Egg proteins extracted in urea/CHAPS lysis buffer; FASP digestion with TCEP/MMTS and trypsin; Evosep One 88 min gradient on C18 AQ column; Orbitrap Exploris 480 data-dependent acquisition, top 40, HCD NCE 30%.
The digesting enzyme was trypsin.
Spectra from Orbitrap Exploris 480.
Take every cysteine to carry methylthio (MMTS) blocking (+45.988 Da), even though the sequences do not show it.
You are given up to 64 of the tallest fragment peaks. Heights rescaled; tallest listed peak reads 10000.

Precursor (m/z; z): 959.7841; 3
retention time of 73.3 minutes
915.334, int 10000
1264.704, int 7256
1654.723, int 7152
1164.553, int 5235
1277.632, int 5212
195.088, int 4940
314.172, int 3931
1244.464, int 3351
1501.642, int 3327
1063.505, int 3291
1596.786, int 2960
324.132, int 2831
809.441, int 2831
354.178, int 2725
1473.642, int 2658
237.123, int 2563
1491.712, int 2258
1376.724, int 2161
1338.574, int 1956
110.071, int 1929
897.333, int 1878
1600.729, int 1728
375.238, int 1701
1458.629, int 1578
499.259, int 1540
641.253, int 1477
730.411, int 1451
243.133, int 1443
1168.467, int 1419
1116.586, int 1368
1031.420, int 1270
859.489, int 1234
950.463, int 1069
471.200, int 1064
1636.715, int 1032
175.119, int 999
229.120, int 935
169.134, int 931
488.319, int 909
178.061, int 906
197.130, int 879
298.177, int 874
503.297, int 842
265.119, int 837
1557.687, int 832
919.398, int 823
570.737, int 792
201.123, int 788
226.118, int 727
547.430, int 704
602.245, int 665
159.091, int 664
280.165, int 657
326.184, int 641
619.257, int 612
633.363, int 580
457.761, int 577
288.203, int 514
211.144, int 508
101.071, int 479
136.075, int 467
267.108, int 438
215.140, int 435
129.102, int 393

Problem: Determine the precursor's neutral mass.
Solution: In daltons, 2876.330, from (m/z − 1.00728) × 3.

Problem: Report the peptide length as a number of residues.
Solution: A total of 25 residues.

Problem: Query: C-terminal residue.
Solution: That is arginine (R).

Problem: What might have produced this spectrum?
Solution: GHEFMWNEHLGYVLTCPSNLGTGLR (0.99)

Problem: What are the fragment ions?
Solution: y1 = 175.119; y2 = 288.203; y5 = 503.297; y7 = 730.411; y9(2+) = 457.761; y10 = 1063.505; y11 = 1164.553; y12 = 1277.632; y13 = 1376.724; y15 = 1596.786; b2 = 195.088; b3 = 324.132; b4 = 471.200; b5 = 602.245; b8 = 1031.420; b9 = 1168.467; b11 = 1338.574; b12 = 1501.642; b13 = 1600.729; a12 = 1473.642; Imm-H = 110.071; Imm-Y = 136.075; Imm-W = 159.091

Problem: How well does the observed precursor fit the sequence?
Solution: Expected m/z 959.7805; deviation +3.8 ppm.

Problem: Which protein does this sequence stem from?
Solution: creatine kinase (CKB, A0AAD8CGR3, Acipenser oxyrinchus), residues 263 to 287; the same sequence is also encoded elsewhere (other genes: 1).

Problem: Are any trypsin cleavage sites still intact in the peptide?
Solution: No site was missed.